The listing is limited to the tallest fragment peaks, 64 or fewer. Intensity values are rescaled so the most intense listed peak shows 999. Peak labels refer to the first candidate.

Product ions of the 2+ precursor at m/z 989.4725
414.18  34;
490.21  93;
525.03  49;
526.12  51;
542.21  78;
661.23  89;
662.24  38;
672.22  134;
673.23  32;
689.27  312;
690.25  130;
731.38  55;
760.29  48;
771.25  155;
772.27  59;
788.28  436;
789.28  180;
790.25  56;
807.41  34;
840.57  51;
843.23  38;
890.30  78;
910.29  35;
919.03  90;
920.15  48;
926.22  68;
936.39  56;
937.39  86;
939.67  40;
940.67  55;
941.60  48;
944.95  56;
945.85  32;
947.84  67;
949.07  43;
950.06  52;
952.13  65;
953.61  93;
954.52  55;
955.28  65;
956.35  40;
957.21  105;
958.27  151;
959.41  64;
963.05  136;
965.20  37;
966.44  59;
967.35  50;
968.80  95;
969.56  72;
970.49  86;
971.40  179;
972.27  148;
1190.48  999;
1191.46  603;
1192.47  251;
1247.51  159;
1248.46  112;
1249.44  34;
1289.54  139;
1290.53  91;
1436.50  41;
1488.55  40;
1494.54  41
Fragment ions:
ion	m/z
y5	490.21
y11	1190.48
y12	1289.54
b4	414.18
b6	542.21
b7	689.27
b8	788.28
b14	1488.55
b7-NH3	672.22
a7	661.23
a8	760.29
a10	971.40
b7-NH3 isotope	673.23
b7 isotope	690.25
b8 isotope	789.28
y11 isotope	1191.46
y12 isotope	1290.53
ID: [Carbamidomethyl]-AAVDAGFVPNDM[Oxidation]QVGQTGK
Confidence: 40%
Alternatives: none of these (confidence 60%)

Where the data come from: Protease: trypsin. The fragmentation method was CID. Fragment masses are of low resolution, good to about 0.5 m/z.